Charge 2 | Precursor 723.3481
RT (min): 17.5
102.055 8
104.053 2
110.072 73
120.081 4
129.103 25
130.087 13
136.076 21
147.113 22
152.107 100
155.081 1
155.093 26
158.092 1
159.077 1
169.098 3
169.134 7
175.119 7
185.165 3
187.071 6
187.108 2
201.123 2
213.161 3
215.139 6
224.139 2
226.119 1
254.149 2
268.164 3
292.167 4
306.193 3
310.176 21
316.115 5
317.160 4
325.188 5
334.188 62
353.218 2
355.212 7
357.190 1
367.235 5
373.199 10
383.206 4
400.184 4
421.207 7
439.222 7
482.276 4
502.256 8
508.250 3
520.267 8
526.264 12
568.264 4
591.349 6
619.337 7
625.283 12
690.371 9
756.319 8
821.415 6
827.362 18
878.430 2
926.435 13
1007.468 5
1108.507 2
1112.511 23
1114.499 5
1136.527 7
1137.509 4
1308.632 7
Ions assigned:
147.113 → y1
310.176 → y2
439.222 → y3
568.264 → y4
625.283 → y5
756.319 → y6
827.362 → y7
926.435 → y8
1112.511 → y9
1308.632 → y10
334.188 → b2
520.267 → b3
619.337 → b4
690.371 → b5
821.415 → b6
878.430 → b7
1136.527 → b9
129.103 → y1-H2O
130.087 → y1-NH3
292.167 → y2-H2O
421.207 → y3-H2O
317.160 → b2-NH3
502.256 → b3-H2O
306.193 → a2
159.077 → internal GE-CO
187.071 → internal GE
316.115 → internal GEE
355.212 → internal K(cr)W-CO
383.206 → internal K(cr)W
482.276 → internal K(cr)WV
102.055 → imm. E
104.053 → imm. M
110.072 → imm. H
136.076 → imm. Y
Putative IDs:
* HK(cr)WVAMGEEYK [confident, 99%]
Molecular formula: C67H96N16O18S
Mass error: +0.5 ppm
Matched intensity: 65%
Backbone bonds with an ion: 10 of 10
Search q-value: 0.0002
Protein: Pyruvate formate-lyase 1-activating enzyme (pflA, P0A9N6)
Species: Escherichia coli
Precursor neutral mass: 1444.682 Da
Residues the ladder does not order: none

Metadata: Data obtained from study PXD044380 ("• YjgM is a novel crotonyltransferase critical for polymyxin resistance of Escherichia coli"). Species of origin: Escherichia coli. Conditions of this sample: material: whole-cell protein; genotype: wild type; extract: crotonyl-lysine peptide enrichment. Digestion was done with trypsin. Measured on Q Exactive (HCD).